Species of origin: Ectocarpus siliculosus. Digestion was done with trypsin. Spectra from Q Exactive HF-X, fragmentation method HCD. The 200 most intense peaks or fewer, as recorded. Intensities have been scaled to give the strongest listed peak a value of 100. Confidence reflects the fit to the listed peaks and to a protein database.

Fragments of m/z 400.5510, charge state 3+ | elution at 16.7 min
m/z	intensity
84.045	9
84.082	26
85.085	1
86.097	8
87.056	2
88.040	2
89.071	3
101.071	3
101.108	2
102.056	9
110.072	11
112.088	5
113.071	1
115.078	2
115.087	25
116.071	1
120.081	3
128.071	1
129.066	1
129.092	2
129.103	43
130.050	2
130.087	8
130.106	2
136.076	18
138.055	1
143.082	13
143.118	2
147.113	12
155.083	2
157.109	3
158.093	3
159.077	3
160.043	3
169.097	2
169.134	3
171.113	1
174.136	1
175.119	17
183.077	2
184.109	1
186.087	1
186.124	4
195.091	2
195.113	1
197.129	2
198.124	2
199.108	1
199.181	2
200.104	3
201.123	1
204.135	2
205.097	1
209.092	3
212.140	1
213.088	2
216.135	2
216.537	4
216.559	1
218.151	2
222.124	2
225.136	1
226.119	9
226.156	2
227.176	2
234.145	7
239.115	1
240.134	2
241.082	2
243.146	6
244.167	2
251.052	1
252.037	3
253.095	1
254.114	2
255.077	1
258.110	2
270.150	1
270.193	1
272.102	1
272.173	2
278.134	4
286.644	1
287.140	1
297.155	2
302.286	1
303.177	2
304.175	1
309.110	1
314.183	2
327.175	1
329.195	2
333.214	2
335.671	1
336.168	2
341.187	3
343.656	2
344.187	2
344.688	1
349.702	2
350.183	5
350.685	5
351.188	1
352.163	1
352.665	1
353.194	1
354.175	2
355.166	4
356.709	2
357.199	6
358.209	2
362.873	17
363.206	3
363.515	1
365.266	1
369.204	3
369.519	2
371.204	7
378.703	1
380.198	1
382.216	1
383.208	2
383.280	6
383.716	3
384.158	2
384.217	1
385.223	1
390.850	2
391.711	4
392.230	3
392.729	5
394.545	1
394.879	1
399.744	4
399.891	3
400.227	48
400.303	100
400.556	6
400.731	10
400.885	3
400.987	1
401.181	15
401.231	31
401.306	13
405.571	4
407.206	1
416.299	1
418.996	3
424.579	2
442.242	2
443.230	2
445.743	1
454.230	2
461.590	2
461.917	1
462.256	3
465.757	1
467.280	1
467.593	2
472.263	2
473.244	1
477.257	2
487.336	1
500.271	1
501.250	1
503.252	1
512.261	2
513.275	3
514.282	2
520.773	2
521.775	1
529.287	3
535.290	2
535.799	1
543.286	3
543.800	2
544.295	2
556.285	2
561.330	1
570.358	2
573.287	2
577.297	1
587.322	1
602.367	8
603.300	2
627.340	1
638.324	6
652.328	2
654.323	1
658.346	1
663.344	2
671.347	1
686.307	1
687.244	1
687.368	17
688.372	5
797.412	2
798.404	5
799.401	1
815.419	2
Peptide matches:
* AANKQPQEVSK | 0.99
PTMs: none; Theoretical neutral mass: 1198.6306 Da; Matched intensity: 29%; Bonds covered: 8 of 10; From protein: All0748 (Esi_0100_0070, D8LCB7)
Fragment ions: 84.045 (imm(E-H2O)); 84.082 (imm(K-NH3)); 85.085 (imm(K-NH3) isotope); 87.056 (imm(N)); 101.071 (imm(Q)); 101.108 (imm(K)); 102.056 (imm(E)); 115.087 (a_2); 129.103 (y_1-H2O); 130.087 (y_1-NH3); 130.106 (y_1-H2O isotope); 143.082 (b_2); 147.113 (y_1); 184.109 (b_4-H2O²⁺); 216.135 (y_2-H2O); 234.145 (y_2); 239.115 (b_3-H2O); 297.155 (b_6-NH3²⁺); 314.183 (internal-ANK); 333.214 (y_3); 335.671 (y_6-NH3²⁺); 344.187 (y_6²⁺); 344.688 (y_6²⁺ isotope); 353.194 (y_9³⁺); 354.175 (internal-QPQ); 371.204 (internal-NKQ); 394.545 (prec-H2O³⁺); 394.879 (prec-H2O³⁺ isotope); 442.242 (internal-ANKQ); 454.230 (internal-PQEV); 462.256 (y_4); 472.263 (y_8²⁺); 513.275 (b_5); 514.282 (b_5 isotope); 520.773 (y_9-NH3²⁺); 529.287 (y_9²⁺); 556.285 (y_10-NH3²⁺); 573.287 (y_5-NH3); 687.368 (y_6); 688.372 (y_6 isotope); 797.412 (y_7-H2O); 798.404 (y_7-NH3); 799.401 (y_7-NH3 isotope); 815.419 (y_7)